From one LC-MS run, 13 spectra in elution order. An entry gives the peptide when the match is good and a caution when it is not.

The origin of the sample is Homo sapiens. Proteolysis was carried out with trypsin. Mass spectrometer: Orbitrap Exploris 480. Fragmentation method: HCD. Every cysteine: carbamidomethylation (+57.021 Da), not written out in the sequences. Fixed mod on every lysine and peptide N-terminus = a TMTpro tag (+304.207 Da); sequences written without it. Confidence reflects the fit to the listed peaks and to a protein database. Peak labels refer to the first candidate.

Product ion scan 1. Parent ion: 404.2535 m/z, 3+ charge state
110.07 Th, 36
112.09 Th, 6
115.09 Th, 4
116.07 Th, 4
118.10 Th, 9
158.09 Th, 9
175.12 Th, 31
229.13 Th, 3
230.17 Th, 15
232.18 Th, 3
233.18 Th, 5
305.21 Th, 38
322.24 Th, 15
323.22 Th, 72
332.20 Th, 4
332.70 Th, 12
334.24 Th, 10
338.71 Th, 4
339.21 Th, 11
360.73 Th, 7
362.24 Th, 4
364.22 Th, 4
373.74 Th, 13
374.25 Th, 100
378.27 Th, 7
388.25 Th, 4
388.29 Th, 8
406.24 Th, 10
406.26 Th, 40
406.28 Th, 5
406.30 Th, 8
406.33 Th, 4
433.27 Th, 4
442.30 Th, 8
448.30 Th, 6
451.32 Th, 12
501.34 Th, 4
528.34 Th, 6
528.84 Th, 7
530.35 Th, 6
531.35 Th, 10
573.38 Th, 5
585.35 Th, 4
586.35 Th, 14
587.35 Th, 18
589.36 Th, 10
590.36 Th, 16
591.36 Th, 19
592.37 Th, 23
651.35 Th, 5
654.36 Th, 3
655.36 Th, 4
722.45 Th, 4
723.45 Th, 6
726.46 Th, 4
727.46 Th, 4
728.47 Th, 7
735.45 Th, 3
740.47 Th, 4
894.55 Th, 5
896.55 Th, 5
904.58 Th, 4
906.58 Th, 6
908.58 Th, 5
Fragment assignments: none
Ranking: none found

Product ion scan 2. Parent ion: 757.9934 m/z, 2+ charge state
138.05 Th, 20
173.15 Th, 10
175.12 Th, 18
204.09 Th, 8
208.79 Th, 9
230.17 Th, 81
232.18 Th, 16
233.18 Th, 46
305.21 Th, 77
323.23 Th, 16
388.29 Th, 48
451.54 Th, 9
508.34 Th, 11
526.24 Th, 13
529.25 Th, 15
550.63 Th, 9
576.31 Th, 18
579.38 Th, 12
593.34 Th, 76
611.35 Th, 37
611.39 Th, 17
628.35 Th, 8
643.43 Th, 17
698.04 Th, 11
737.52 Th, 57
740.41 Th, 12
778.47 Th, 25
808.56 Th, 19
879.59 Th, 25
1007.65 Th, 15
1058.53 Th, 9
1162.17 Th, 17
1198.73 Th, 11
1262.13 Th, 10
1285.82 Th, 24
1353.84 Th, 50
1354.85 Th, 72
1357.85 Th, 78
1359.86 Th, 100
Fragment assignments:
mz,ion
508.34,y2 +GK
579.38,y3 +A
778.47,y6 +AAG
737.52,b1 +K
808.56,b2 +A
879.59,b3 +A
1007.65,b5 +GA
305.21,whole tag
Ranking:
- KAAGAGK	probable
Share of listed intensity explained: 21%

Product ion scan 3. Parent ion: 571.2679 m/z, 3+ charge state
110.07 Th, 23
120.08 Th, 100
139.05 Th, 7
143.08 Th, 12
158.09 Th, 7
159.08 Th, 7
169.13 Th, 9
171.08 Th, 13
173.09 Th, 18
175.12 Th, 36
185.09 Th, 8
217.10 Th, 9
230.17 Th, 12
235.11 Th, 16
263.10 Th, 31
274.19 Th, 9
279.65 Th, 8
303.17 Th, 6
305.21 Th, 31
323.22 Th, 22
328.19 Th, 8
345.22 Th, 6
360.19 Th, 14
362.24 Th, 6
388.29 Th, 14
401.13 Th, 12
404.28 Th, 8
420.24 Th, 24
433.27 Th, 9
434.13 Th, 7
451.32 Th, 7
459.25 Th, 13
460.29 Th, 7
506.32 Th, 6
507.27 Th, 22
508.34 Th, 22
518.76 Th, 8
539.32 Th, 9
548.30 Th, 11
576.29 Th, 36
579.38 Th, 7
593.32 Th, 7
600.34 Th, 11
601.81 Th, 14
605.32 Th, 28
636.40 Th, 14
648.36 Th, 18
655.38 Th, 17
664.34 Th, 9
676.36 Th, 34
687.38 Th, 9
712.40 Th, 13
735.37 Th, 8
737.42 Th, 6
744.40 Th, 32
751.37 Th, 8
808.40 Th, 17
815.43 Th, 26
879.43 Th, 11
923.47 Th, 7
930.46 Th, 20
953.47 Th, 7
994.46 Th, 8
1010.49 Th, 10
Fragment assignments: none
Ranking: none found

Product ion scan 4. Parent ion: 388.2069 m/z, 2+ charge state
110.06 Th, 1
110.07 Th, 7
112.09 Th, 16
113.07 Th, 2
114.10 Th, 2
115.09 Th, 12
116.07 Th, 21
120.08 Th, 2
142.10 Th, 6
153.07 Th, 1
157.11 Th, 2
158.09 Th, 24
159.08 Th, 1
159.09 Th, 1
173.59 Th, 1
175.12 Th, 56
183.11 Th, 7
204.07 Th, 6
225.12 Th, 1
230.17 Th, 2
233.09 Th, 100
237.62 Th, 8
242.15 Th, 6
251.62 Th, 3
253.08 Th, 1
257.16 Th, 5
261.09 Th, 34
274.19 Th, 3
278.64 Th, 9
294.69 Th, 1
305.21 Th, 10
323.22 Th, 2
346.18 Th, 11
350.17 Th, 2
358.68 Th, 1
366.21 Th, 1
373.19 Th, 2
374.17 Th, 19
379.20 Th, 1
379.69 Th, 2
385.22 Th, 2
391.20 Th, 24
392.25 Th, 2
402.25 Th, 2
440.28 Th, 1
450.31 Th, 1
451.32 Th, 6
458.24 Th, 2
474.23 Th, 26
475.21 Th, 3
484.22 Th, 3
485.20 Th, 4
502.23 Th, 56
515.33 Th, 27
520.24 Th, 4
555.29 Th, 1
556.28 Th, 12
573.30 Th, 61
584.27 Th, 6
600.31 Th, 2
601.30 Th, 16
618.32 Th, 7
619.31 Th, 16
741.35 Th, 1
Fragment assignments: none
Ranking: no confident match

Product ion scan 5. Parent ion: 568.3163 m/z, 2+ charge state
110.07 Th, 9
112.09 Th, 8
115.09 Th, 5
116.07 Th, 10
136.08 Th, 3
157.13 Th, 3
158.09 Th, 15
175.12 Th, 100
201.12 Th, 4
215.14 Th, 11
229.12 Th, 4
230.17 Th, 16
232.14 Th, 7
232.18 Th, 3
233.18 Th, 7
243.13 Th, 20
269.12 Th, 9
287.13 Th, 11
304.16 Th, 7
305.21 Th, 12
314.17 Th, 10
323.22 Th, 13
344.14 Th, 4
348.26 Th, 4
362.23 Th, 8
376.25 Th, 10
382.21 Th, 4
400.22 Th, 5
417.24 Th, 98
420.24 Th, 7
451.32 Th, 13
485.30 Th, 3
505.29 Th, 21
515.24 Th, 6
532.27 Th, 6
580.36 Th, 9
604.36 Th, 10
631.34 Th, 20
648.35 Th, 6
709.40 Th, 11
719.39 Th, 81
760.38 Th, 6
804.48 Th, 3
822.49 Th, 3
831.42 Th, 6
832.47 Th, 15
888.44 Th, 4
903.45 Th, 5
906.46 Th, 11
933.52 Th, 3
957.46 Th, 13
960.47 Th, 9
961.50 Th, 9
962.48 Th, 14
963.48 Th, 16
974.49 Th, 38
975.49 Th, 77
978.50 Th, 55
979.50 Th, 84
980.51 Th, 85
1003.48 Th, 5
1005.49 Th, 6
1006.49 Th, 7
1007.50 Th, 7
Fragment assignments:
mz,ion
175.12,y1 +R
304.16,y2 +E
417.24,y3 +L
532.27,y4 +D
631.34,y5 +V
760.38,y6 +E
376.25,b1 +A
505.29,b2 +E
604.36,b3 +V
719.39,b4 +D
832.47,b5 +L
961.50,b6 +E
158.09,y1-17
287.13,y2-17
400.22,y3-17
515.24,y4-17
348.26,a1
804.48,a5
933.52,a6
344.14,int(EVD)
112.09,Imm-R-17
305.21,whole tag
Ranking:
- AEVDLER	probable
Share of listed intensity explained: 42%

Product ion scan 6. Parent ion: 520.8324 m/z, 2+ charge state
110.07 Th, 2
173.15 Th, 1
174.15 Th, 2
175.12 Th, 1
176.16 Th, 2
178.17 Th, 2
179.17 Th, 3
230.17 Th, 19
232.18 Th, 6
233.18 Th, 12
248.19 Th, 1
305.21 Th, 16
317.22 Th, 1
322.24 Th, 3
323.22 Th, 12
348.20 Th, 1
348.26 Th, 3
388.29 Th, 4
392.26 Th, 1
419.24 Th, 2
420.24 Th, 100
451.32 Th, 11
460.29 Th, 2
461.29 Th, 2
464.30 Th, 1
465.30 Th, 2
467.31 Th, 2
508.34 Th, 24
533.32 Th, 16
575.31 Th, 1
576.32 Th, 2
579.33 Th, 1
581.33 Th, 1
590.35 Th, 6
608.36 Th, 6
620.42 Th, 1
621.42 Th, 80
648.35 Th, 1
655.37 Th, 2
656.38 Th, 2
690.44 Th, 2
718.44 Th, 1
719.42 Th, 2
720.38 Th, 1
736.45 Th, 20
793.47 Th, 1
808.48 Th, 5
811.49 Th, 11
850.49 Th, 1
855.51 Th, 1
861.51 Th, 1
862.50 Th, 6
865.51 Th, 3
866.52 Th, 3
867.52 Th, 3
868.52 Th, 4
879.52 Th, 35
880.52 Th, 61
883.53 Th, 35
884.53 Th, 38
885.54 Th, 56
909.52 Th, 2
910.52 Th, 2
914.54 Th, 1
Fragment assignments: none
Ranking: not identified

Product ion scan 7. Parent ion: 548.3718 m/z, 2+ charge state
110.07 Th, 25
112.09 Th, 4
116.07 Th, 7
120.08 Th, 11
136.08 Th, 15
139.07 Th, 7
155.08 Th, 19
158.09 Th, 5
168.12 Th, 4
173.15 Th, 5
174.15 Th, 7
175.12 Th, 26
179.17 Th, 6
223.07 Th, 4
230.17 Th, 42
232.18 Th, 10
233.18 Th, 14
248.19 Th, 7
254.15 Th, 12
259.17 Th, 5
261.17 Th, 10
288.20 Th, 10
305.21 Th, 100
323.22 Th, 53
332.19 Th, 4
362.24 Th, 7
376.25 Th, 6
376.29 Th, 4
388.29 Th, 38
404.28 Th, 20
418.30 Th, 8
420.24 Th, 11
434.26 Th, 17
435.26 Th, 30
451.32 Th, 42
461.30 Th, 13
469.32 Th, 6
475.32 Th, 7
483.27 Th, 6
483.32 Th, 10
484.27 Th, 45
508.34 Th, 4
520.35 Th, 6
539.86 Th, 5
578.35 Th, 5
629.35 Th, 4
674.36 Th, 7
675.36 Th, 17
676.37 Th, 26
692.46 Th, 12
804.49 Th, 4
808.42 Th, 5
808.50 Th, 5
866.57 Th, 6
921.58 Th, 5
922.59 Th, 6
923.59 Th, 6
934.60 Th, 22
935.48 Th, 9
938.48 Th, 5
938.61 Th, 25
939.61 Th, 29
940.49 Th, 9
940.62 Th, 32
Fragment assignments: none
Ranking: unknown

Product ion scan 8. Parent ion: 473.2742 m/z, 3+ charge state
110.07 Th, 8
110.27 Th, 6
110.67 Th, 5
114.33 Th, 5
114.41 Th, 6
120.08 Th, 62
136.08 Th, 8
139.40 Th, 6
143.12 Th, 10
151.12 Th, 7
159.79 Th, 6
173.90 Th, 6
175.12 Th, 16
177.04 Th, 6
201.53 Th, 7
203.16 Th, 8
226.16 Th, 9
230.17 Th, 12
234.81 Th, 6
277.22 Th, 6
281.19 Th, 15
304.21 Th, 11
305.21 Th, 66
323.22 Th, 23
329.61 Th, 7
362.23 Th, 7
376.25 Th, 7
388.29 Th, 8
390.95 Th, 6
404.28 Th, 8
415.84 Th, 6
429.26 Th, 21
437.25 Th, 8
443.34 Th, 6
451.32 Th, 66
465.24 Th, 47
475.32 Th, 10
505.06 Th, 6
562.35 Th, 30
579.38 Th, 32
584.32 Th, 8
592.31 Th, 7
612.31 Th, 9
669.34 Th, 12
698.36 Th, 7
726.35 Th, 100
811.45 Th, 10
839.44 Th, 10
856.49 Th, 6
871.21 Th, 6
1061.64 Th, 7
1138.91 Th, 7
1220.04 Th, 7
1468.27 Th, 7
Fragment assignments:
mz,ion
451.32,y1 +K
226.16,y1^2
579.38,y2 +Q
465.24,b1 +C
612.31,b2 +F
669.34,b3 +G
726.35,b4 +G
839.44,b5 +L
562.35,y2-17
437.25,a1
584.32,a2
698.36,a4
811.45,a5
120.08,Imm-F
305.21,whole tag
Ranking:
- CFGGLQK	probable
Share of listed intensity explained: 60%

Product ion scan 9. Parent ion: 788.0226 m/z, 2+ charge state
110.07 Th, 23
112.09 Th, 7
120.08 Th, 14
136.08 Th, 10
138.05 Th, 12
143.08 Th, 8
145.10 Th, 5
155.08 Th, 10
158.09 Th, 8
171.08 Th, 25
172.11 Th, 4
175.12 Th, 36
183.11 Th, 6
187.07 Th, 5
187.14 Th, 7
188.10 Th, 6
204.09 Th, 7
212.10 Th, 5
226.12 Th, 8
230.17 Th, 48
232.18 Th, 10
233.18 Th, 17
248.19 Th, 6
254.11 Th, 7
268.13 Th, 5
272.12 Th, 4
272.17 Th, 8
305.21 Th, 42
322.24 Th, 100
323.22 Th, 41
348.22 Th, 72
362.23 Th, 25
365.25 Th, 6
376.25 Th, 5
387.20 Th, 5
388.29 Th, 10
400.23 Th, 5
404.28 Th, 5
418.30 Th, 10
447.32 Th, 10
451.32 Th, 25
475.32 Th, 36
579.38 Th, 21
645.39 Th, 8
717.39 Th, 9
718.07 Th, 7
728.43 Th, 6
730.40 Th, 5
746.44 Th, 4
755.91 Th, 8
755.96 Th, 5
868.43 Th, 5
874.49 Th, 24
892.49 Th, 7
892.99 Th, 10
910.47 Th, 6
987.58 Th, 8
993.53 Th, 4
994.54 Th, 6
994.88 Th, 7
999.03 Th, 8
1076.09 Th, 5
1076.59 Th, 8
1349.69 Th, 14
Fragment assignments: none
Ranking: none found

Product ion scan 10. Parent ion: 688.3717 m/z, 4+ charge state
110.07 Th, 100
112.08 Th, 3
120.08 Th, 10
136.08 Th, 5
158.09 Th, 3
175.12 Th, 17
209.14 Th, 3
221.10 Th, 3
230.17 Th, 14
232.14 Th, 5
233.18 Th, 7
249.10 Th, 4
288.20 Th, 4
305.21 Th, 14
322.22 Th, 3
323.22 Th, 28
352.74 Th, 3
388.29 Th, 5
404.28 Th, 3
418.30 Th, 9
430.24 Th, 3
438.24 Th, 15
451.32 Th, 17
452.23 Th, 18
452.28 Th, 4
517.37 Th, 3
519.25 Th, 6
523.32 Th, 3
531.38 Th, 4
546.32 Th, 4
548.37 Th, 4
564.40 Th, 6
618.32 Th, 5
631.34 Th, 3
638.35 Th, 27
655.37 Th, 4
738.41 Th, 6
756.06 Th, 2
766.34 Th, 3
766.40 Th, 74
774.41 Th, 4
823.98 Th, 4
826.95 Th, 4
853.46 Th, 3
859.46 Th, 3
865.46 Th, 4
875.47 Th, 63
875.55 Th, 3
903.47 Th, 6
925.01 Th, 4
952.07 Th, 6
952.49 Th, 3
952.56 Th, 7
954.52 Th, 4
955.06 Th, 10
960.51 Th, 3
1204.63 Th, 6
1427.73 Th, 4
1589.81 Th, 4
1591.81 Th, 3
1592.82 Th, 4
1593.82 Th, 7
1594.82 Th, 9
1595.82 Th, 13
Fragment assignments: none
Ranking: none found

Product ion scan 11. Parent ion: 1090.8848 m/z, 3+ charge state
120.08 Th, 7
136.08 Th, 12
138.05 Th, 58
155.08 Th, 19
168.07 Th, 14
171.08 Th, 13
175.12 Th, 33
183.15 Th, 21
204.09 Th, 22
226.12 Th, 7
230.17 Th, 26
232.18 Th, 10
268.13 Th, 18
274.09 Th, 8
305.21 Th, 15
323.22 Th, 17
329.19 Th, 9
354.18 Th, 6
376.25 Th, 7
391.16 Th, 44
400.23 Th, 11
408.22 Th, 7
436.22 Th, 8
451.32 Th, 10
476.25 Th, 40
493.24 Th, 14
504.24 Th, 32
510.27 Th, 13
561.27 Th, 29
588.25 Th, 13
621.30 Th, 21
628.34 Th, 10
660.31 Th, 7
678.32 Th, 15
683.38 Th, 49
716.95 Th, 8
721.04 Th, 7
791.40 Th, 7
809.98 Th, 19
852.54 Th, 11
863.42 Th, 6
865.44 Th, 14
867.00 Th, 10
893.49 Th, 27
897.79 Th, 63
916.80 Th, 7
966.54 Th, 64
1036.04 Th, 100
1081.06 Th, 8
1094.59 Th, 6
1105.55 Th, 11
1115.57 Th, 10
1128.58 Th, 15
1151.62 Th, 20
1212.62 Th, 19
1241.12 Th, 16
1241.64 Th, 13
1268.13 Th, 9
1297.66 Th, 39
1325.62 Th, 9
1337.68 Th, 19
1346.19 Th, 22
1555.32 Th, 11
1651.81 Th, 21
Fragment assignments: none
Ranking: no confident match

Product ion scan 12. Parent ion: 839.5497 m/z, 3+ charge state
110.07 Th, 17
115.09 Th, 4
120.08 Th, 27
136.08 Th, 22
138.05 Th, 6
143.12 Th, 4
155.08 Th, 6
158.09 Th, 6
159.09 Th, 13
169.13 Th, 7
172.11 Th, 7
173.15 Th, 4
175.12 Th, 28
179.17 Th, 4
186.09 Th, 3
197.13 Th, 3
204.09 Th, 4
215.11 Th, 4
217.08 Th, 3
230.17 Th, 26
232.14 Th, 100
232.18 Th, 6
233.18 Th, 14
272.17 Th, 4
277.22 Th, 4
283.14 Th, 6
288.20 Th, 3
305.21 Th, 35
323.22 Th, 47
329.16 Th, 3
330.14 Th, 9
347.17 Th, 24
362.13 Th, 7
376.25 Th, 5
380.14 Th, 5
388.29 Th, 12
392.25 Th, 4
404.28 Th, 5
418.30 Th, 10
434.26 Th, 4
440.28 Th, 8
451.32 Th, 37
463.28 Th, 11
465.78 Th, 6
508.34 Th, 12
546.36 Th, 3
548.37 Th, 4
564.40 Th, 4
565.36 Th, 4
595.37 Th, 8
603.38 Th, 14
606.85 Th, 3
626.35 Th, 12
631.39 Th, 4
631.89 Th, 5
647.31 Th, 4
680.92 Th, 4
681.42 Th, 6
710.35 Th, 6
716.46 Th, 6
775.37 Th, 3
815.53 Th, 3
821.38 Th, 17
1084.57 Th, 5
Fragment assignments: none
Ranking: not identified

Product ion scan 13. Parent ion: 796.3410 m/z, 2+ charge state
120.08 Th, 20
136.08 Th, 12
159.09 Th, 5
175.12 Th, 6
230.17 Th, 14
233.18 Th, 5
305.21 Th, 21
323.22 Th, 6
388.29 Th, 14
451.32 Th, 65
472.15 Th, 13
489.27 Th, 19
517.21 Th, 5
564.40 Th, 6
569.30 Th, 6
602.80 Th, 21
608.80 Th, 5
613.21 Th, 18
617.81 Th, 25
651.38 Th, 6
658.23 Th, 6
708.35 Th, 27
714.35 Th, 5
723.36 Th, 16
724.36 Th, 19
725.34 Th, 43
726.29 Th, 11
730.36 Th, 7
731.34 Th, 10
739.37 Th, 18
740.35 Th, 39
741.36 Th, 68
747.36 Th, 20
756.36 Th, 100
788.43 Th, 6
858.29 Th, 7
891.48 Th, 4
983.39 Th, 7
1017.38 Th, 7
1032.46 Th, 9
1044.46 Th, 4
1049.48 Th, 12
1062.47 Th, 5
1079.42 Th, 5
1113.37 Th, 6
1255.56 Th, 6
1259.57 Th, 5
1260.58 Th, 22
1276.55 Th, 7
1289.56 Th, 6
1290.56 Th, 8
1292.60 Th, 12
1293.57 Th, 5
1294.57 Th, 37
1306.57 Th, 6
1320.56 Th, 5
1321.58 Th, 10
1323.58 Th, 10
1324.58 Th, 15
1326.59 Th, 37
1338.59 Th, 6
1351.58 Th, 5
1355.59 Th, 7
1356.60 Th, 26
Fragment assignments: none
Ranking: no reliable match